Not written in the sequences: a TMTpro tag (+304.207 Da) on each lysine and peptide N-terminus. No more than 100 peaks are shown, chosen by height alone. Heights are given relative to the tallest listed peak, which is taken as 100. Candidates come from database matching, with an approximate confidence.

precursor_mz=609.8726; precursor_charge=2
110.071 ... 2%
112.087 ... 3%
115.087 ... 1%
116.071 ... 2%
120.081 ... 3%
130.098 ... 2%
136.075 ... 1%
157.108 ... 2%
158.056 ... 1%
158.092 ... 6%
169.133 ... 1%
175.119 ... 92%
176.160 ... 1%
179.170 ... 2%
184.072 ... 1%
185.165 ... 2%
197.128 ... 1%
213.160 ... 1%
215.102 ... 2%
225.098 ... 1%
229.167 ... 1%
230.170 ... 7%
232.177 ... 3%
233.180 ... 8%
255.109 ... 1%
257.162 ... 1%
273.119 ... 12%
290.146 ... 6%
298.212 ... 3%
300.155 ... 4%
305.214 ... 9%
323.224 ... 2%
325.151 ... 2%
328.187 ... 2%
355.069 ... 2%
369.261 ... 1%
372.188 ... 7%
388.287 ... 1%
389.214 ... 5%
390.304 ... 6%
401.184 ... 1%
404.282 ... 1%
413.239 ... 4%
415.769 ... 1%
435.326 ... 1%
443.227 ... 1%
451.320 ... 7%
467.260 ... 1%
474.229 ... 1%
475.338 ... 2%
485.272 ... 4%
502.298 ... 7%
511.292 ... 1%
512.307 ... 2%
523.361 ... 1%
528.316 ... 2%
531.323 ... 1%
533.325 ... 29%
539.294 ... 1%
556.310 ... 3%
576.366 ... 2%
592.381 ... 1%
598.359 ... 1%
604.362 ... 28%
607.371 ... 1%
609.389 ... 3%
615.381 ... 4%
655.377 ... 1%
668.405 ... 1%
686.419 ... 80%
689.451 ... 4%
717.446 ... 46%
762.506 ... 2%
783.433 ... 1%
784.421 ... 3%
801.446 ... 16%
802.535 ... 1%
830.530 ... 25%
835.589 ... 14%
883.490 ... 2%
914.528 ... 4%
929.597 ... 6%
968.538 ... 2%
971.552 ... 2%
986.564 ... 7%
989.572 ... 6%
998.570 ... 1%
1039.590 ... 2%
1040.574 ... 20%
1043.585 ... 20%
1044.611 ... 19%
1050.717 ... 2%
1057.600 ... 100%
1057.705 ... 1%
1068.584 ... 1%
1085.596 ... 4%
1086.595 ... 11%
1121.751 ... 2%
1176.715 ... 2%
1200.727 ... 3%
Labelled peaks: imm R-NH3 112.087, y1-H2O 157.108, y1-NH3 158.092, y1 175.119, internal-LV-CO 185.165, internal-LV 213.160, internal-VD 215.102, y2-NH3 273.119, y2 290.146, internal-ALL 298.212, internal-DAL 300.155, tag ion 305.214, internal-LVD 328.187, y3-NH3 372.188, y3 389.214, a1 390.304, internal-DALL 413.239, y4-NH3 485.272, y4 502.298, b2 533.325, a3 576.366, y5-NH3 598.359, b3 604.362, y5 615.381, y6-H2O 668.405, y6 686.419, a4 689.451, b4 717.446, y7-H2O 783.433, y7-NH3 784.421, y7 801.446, a5 802.535, b5 830.530, b6 929.597
ID: LDALLVDR [70%] / LDALVLDR [5%]
The order of two neighbouring residues is in doubt.

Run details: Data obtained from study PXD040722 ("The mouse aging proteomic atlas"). The sample comes from Mus musculus. Sample details: strain: C57BL/6J; genotype: wild type; mixed in run: ages 6, 15, 24 and 30 months. The protein sample was treated with trypsin for digestion. The mass spectrometer used for acquisition was Orbitrap Fusion Lumos.